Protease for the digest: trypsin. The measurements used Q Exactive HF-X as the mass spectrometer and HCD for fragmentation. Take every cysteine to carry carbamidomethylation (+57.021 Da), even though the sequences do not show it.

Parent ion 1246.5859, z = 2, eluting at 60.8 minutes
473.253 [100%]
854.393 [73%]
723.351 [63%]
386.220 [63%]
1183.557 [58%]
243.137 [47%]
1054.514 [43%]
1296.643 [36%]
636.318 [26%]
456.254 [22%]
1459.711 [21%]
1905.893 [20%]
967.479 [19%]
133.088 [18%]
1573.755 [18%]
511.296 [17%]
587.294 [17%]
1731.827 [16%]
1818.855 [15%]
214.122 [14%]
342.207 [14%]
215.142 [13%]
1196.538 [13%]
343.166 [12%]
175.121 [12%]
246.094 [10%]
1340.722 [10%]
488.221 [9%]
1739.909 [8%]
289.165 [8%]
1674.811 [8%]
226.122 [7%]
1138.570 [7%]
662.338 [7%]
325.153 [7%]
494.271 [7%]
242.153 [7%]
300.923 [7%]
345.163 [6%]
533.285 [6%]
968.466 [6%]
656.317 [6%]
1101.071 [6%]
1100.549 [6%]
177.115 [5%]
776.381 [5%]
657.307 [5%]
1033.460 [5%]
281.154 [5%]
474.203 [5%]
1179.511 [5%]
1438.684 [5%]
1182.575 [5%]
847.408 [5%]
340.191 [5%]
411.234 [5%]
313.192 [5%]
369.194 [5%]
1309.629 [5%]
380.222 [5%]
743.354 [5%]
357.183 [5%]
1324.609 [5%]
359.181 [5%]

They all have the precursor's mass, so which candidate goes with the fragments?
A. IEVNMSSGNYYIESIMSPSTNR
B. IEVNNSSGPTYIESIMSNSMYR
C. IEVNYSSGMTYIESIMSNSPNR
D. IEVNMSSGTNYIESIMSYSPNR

D

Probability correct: 90%
Peaks accounted for:
y(1) 175.121
internal-VN 214.122
a(2) 215.142
b(2) 243.137
internal-NM 246.094
y(2) 289.165
internal-EVN-H2O 325.153
b(3) 342.207
internal-EVN 343.166
internal-VNM 345.163
y(3)-NH3 369.194
y(3) 386.220
b(4) 456.254
y(4) 473.253
b(5) 587.294
y(5) 636.318
b(6)-H2O 656.317
b(6)-NH3 657.307
y(6) 723.351
b(7)-H2O 743.354
y(7) 854.393
y(8) 967.479
y(9) 1054.514
b(11)-NH3 1179.511
y(10) 1183.557
b(11) 1196.538
y(11) 1296.643
b(12) 1309.629
y(12) 1459.711
y(13) 1573.755
y(14) 1674.811
y(15) 1731.827
y(16) 1818.855
y(17) 1905.893